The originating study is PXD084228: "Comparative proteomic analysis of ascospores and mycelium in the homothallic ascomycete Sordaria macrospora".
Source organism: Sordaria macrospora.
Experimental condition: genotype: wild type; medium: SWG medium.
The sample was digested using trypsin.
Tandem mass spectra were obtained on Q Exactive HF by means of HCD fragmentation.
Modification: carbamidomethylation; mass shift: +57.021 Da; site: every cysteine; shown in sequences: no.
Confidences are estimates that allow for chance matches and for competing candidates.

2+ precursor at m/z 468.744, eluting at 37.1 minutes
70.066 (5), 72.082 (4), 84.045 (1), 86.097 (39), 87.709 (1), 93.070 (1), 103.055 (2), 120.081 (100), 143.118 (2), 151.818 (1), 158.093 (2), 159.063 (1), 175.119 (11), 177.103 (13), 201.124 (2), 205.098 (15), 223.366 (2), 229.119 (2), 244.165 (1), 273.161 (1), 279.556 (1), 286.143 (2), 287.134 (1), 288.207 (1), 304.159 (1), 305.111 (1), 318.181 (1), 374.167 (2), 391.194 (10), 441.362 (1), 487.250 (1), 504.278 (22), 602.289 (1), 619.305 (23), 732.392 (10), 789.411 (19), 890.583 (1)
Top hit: FGLDLSER
Confidence: very strong, 99%
Next best: nothing close
Modifications: none
Formula: C41H65N11O14
Share of listed intensity explained: 90%
Order not shown by the fragments: none
Peak identities: 84.045 [immonium E-H2O]; 86.097 [immonium L/I]; 120.081 [immonium F]; 158.093 [y1-NH3]; 175.119 [y1]; 177.103 [a2]; 201.124 [internal LS]; 205.098 [b2]; 229.119 [internal LD]; 287.134 [y2-NH3]; 304.159 [y2]; 318.181 [b3]; 374.167 [y3-NH3]; 391.194 [y3]; 487.250 [y4-NH3]; 504.278 [y4]; 619.305 [y5]; 732.392 [y6]; 789.411 [y7]